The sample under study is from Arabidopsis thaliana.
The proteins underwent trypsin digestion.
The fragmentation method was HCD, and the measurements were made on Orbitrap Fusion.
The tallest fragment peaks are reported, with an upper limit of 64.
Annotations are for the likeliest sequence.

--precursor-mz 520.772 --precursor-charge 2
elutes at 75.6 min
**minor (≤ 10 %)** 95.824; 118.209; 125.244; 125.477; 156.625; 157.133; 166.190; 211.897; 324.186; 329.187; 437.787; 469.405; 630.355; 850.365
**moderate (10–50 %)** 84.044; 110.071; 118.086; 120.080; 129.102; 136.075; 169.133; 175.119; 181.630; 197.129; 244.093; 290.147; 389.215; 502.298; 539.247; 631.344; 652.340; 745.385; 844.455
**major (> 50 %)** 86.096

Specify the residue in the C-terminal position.
It is arginine (R).

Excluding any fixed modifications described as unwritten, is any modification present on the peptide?
Yes. The peptide carries the following: cyclisation to pyroglutamate on the N-terminus.

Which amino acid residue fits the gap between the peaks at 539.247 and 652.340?
Gap 113.093: leucine or isoleucine (L/I), residue mass 113.084.

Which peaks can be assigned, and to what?
imm. L/I 86.096, y6 745.385, y3 389.215, y4 502.298, y1 175.119, b5 539.247, y2 290.147, y5 631.344, internal NE 244.093, a1 84.044, b6 652.340

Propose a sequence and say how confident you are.
[Gln->pyro-Glu]-QAINELVDR
Match confidence: 0.99

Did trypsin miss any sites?
Missed sites: 0.

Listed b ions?
b5 and b6.